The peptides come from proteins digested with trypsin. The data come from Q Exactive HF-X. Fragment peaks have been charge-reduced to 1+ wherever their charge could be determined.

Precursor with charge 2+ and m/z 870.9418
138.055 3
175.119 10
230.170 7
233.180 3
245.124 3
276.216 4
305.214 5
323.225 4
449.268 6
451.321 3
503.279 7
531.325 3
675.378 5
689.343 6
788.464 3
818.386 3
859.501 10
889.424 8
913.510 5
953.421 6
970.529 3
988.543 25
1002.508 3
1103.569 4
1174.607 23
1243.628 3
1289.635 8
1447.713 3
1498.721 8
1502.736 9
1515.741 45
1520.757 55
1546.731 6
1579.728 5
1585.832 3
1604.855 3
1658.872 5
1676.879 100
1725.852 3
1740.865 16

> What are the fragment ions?
y1 +R at 175.119, y5 at 531.325, y7 +GS at 675.378, y8 +L at 788.464, y9 +A at 859.501, y10 +E at 988.543, y11 +D at 1103.569, y12 +A at 1174.607, y2-NH3 at 245.124, y10-H2O at 970.529, intact tag at 305.214

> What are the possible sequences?
[TMTpro]-MMADEALGSGLVSR
Confidence in the match: high, 90%
Lower-ranked matches: nothing close